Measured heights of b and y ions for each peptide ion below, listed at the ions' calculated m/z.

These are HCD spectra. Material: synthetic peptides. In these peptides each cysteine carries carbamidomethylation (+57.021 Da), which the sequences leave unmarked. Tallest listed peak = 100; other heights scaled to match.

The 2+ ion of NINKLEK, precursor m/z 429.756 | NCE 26
(147.1128,20) <y1>
(228.1343,19) <b2>
(276.1554,7) <y2>
(316.1923,2) <y5++>
(342.1772,2) <b3>
(372.7343,20) <y6++>
(389.2395,10) <y3>
(470.2722,2) <b4>
(517.3344,7) <y4>
(583.3562,5) <b5>
(631.3774,100) <y5>
(712.3988,11) <b6>
(744.4614,10) <y6>

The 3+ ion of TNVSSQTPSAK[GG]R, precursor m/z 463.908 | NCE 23
(175.1190,2) <y1>
(216.0979,60) <b2>
(315.1663,15) <b3>
(336.6930,69) <y5++>
(387.2169,9) <y6++>
(402.1983,6) <b4>
(417.2568,3) <y2>
(451.2462,4) <y7++>
(488.2939,4) <y3>
(489.2303,2) <b5>
(494.7621,18) <y8++>
(538.2782,50) <y9++>
(575.3260,13) <y4>
(587.8124,50) <y10++>
(617.2889,14) <b6>
(644.8339,7) <y11++>
(672.3787,100) <y5>
(718.3366,7) <b7>
(773.4265,14) <y6>
(901.4850,1) <y7>

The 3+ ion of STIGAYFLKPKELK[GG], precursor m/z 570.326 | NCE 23
(189.0870,25) <b2>
(261.1557,3) <y1>
(302.1711,1) <b3>
(359.1925,1) <b4>
(374.2398,1) <y2>
(558.8424,1) <y8++>
(640.3741,5) <y9++>
(675.8926,10) <y10++>
(704.4034,83) <y11++>
(728.4301,7) <y5>
(760.9454,100) <y12++>
(811.4692,4) <y13++>
(856.5251,2) <y6>
(969.6091,2) <y7>

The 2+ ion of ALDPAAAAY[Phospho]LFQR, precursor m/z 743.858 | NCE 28
(175.1190,5) <y1>
(185.1284,10) <b2>
(300.1554,12) <b3>
(303.1775,5) <y2>
(397.2082,3) <b4>
(439.2020,1) <y6++>
(450.2459,7) <y3>
(468.2453,6) <b5>
(474.7206,2) <y7++>
(510.2391,2) <y8++>
(539.2824,15) <b6>
(545.7577,1) <y9++>
(563.3300,7) <y4>
(594.2841,100) <y10++>
(610.3195,8) <b7>
(651.7975,6) <y11++>
(681.3566,3) <b8>
(806.3597,20) <y5>
(877.3968,44) <y6>
(924.3863,1) <b9>
(948.4339,66) <y7>
(1019.4710,45) <y8>
(1090.5082,16) <y9>
(1187.5609,29) <y10>
(1302.5878,7) <y11>

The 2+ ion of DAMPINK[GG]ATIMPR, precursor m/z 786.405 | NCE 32
(175.1190,19) <y1>
(187.0713,23) <b2>
(272.1717,30) <y2>
(318.1118,8) <b3>
(403.2122,27) <y3>
(415.1646,9) <b4>
(516.2963,8) <y4>
(522.7845,9) <y8++>
(617.3439,36) <y5>
(627.8530,90) <y10++>
(688.3810,62) <y6>
(693.3732,12) <y11++>
(930.5189,29) <y7>
(955.4666,9) <b8>
(1044.5619,80) <y8>
(1157.6460,25) <y9>
(1254.6987,100) <y10>

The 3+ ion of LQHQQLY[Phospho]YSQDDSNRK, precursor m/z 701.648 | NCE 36
(147.1128,4) <y1>
(242.1499,13) <b2>
(252.6481,16) <y4++>
(303.2139,4) <y2>
(310.1616,16) <y5++>
(318.1666,5) <b5++>
(367.6750,5) <y6++>
(374.7086,3) <b6++>
(379.2088,25) <b3>
(417.2568,8) <y3>
(431.7043,5) <y7++>
(475.2203,20) <y8++>
(496.2235,18) <b7++>
(504.2889,56) <y4>
(507.2674,42) <b4>
(556.7520,14) <y9++>
(619.3158,69) <y5>
(621.2712,13) <b9++>
(635.3260,44) <b5>
(678.2668,9) <y10++>
(734.3428,100) <y6>
(734.8088,9) <y11++>
(748.4100,54) <b6>
(862.4013,56) <y7>
(931.3969,29) <y14++>
(949.4333,72) <y8>
(991.4397,43) <b7>
(1112.4967,44) <y9>
(1154.5031,9) <b8>
(1355.5264,9) <y10>
(1468.6105,3) <y11>

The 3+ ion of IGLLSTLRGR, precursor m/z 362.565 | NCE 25
(171.1128,3) <b2>
(345.2063,5) <y6++>
(401.7483,13) <y7++>
(458.2903,18) <y8++>
(486.8011,100) <y9++>

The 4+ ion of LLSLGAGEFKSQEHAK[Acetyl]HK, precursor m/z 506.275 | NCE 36
(147.1128,19) <y1>
(227.1754,26) <b2>
(284.1717,22) <y2>
(314.2074,3) <b3>
(454.2773,12) <y3>
(489.9161,9) <y12+++>
(503.7569,9) <y8++>
(513.5952,7) <y13+++>
(525.3143,16) <y4>
(532.6024,11) <y14+++>
(567.8044,13) <y9++>
(570.2971,2) <y15+++>
(641.3386,30) <y10++>
(662.3733,11) <y5>
(705.8599,4) <y11++>
(734.3706,54) <y12++>
(769.8892,14) <y13++>
(791.4158,8) <y6>
(798.3999,100) <y14++>
(854.9419,4) <y15++>
(898.4579,3) <y16++>
(919.4744,7) <y7>
(1006.5065,36) <y8>
(1134.6014,8) <y9>
(1281.6698,7) <y10>

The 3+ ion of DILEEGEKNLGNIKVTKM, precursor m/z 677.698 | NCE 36
(150.0583,27) <y1>
(229.1183,100) <b2>
(278.1533,30) <y2>
(303.6858,1) <y5++>
(342.2024,22) <b3>
(360.2278,1) <y6++>
(379.2010,24) <y3>
(417.2493,1) <y7++>
(445.7600,2) <y8++>
(471.2449,5) <b4>
(478.2694,11) <y4>
(606.3643,13) <y5>
(623.3710,5) <y11++>
(687.8923,1) <y12++>
(716.4030,10) <y13++>
(719.4484,2) <y6>
(780.9243,10) <y14++>
(826.9464,1) <b15++>
(833.4913,2) <y7>
(845.4456,12) <y15++>
(890.5128,8) <y8>
(901.9877,13) <y16++>
(914.4465,1) <b8>
(1003.5969,3) <y9>
(1028.4895,2) <b9>
(1117.6398,4) <y10>

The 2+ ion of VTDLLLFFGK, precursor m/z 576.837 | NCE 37
(147.1128,13) <y1>
(201.1234,53) <b2>
(204.1343,57) <y2>
(316.1503,37) <b3>
(351.2027,100) <y3>
(429.2344,6) <b4>
(498.2711,77) <y4>
(542.3184,2) <b5>
(611.3552,52) <y5>
(724.4392,32) <y6>
(837.5233,16) <y7>
(952.5502,21) <y8>
(1053.5979,12) <y9>

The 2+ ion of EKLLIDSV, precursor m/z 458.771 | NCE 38
(118.0863,100) <y1>
(205.1183,90) <y2>
(258.1448,46) <b2>
(320.1452,3) <y3>
(371.2289,77) <b3>
(484.3130,29) <b4>
(597.3970,6) <b5>
(712.4240,3) <b6>

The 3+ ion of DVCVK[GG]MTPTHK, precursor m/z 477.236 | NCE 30
(147.1128,15) <y1>
(215.1026,36) <b2>
(241.6397,9) <y4++>
(284.1717,27) <y2>
(292.1635,4) <y5++>
(357.6838,2) <y6++>
(358.6734,2) <b5++>
(375.1333,26) <b3>
(385.2194,12) <y3>
(474.2017,7) <b4>
(478.7527,31) <y7++>
(482.2722,100) <y4>
(528.2869,25) <y8++>
(583.3198,44) <y5>
(608.3022,85) <y9++>
(657.8365,4) <y10++>
(714.3604,53) <y6>
(716.3396,8) <b5>
(847.3801,2) <b6>
(956.4982,32) <y7>
(1055.5667,2) <y8>

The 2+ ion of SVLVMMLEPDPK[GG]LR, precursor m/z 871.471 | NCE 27
(175.1190,6) <y1>
(187.1077,8) <b2>
(288.2030,2) <y2>
(300.1918,34) <b3>
(399.2602,24) <b4>
(530.3007,15) <b5>
(627.3937,52) <y4>
(661.3412,12) <b6>
(742.4206,4) <y5>
(774.4252,7) <b7>
(778.4203,5) <y12++>
(839.4734,100) <y6>
(903.4678,5) <b8>
(968.5160,55) <y7>
(1081.6000,43) <y8>
(1212.6405,35) <y9>
(1343.6810,41) <y10>
(1442.7494,7) <y11>
(1555.8335,3) <y12>